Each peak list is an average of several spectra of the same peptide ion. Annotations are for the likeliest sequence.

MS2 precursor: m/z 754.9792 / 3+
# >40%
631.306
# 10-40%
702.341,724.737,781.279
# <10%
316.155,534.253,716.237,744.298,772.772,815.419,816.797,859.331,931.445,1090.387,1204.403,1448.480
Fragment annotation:
y5	534.253
y6	631.306
y6++	316.155
y7	702.341
y8	815.419
b6	744.298
b7	859.331
b10	1204.403
b12	1448.480
b12++	724.737
b13++	781.279
b14++	816.797
b13-NH3++	772.772
Putative peptide: RIEDDDDDDDEDLAPGQSSR
Match confidence: 90%
Other possibilities: none found
Mods: none | Calculated monoisotopic mass: 2261.9156 Da | Intensity explained: 94% | Backbone bonds with an ion: 7 of 19 | Residues the ladder does not order: R1-D6, E11-D12, G16-R20

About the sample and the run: The sample derives from Zea mays. Fragmentation by CID.